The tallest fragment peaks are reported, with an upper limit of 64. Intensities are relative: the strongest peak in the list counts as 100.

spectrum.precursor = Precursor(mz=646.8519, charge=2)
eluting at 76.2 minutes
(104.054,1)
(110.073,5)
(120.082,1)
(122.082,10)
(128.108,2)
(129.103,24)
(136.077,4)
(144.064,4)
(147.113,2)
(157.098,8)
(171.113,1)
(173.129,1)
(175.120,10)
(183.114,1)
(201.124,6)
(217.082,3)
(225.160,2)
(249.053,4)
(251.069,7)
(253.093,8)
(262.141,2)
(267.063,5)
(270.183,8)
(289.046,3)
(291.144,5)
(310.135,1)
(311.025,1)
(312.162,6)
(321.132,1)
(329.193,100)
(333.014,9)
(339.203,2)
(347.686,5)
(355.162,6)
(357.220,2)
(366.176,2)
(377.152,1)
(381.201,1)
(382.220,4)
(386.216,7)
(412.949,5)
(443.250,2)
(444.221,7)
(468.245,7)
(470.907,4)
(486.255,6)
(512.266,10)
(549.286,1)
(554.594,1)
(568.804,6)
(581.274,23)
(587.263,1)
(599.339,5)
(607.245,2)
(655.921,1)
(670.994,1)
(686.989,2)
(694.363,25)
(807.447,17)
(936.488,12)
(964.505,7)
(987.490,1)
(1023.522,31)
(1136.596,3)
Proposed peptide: GVISEIIHDPGR
Match confidence: near certain
PTMs: none | Chemical formula: C56H93N17O18 | Calculated mass: 1291.6884 Da | Cleavages seen: 9 of 11 | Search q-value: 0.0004 | Observed mass: 1291.689 Da | Order not shown by the fragments: G1-V2, P10-G11
Peaks accounted for: [(175.120, "y1+"), (329.193, "y3+"), (444.221, "y4+"), (581.274, "y5+"), (694.363, "y6+"), (347.686, "y6++"), (807.447, "y7+"), (936.488, "y8+"), (1023.522, "y9+"), (512.266, "y9++"), (1136.596, "y10+"), (568.804, "y10++"), (157.098, "b2+"), (270.183, "b3+"), (486.255, "b5+"), (599.339, "b6+"), (964.505, "b9+"), (312.162, "y3-NH3+"), (339.203, "b4-H2O+"), (468.245, "b5-H2O+"), (129.103, "a2+"), (173.129, "internal IS-CO"), (183.114, "internal IS-H2O"), (201.124, "internal IS"), (217.082, "internal SE"), (253.093, "internal HD"), (366.176, "internal IHD"), (443.250, "internal ISEI"), (110.073, "immonium H")]

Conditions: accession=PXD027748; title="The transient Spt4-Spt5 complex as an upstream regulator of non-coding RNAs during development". The sample material stems from Paramecium tetraurelia. The sample: material: whole-cell extract; time: beginning of sexual cycle (meiosis); medium: WGP medium, then starved; extract: anti-FLAG immunoprecipitate. The proteins were cleaved with trypsin. Tandem mass spectra were obtained on Q Exactive.